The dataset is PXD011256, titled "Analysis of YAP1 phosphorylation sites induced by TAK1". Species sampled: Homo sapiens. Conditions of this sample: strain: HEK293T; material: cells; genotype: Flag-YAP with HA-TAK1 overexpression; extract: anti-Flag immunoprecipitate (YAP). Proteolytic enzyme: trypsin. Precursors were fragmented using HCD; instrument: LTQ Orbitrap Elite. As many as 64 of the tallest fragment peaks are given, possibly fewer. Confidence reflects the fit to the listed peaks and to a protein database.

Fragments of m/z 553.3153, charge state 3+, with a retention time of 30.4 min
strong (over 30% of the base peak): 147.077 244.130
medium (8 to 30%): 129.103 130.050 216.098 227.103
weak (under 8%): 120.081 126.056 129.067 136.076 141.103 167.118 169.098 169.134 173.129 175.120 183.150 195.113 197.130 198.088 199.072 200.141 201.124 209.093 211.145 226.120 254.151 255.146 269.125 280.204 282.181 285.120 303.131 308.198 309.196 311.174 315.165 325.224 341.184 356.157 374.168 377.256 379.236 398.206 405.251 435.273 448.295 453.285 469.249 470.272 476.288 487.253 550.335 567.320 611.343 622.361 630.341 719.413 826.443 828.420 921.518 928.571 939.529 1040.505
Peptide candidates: {"ISQSAPVKQPPPLAPQ": 0.99}
Modified residues: none | Molecular formula: C75H124N20O22 | Calculated mass: 1656.9199 Da | Explained intensity: 77% | Bonds covered: 8 of 15 | Protein's organism: Homo sapiens | Neutral mass: 1656.924 Da
Ion assignments: 147.077 is y1; 244.130 is y2; 315.165 is y3; 622.361 is y6; 719.413 is y7; 201.124 is b2; 487.253 is b5; 939.529 is b9; 470.272 is b9++; 567.320 is b11++; 129.067 is y1-H2O; 130.050 is y1-NH3; 226.120 is y2-H2O; 227.103 is y2-NH3; 311.174 is b3-H2O; 398.206 is b4-H2O; 469.249 is b5-H2O; 921.518 is b9-H2O; 173.129 is a2; 141.103 is internal AP-CO; 167.118 is internal PP-CO; 169.098 is internal AP; 169.134 is internal PV-CO; 183.150 is internal PL-CO; 195.113 is internal PP; 197.130 is internal PV; 198.088 is internal SQ-H2O; 211.145 is internal PL; 216.098 is internal SQ; 282.181 is internal PLA; 285.120 is internal SQS-H2O; 303.131 is internal SQS; 308.198 is internal PPL; 325.224 is internal PVK; 374.168 is internal SQSA; 379.236 is internal PPLA; 405.251 is internal PPPL; 453.285 is internal PVKQ; 476.288 is internal PPPLA; 550.335 is internal PVKQP